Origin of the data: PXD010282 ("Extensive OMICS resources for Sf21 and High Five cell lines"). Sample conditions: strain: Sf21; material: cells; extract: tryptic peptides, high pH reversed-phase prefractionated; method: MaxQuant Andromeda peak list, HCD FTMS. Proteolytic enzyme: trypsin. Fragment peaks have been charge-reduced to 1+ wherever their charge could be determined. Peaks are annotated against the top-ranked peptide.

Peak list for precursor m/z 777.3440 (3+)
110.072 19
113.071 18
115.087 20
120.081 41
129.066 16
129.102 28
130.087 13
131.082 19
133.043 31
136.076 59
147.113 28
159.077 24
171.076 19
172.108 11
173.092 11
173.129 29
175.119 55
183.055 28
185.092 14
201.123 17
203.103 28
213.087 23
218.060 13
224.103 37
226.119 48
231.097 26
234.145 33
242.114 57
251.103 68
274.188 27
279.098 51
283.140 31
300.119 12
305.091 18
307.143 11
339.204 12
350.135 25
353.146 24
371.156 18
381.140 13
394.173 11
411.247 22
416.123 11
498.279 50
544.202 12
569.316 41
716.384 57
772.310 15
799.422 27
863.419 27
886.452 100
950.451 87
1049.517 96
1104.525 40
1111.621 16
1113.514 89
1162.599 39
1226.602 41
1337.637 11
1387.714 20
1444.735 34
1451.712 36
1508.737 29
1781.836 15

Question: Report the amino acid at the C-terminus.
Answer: R, arginine.

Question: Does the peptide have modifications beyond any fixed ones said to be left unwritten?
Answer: Yes, the peptide has carbamidomethylation on C5 and oxidation on M15.

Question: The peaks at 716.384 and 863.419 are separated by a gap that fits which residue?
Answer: With a residue mass of 147.035, methionine (M) with oxidation matches the gap of 147.035.

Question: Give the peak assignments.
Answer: 110.07 imm(H); 120.08 imm(F); 131.08 a2; 133.04 imm(C(cam)); 136.08 imm(Y); 159.08 b2; 175.12 y1; 203.10 internal-TE-28; 213.09 internal-TE-18; 218.06 internal-C(+57.02)G; 226.12 internal-PQ; 231.10 internal-TE; 242.11 b3-18; 251.10 internal-YS; 274.19 y2; 283.14 internal-GPQ; 305.09 internal-C(+57.02)GS; 339.20 internal-PQL; 371.16 b4-18; 411.25 y3; 498.28 y4; 569.32 y5; 716.38 y6; 799.42 y7-64; 863.42 y7; 886.45 y8-64; 950.45 y8; 1049.52 y9-64; 1113.51 y9; 1162.60 y10-64; 1226.60 y10; 1337.64 y11-17; 1387.71 y12-64; 1444.74 y13-64; 1451.71 y12; 1508.74 y13; 1781.84 y16

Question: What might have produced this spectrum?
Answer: ASTEC(+57.02)GSEGPQLYSM(+15.99)FASHVR
Estimated confidence: confident

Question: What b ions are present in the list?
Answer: b2.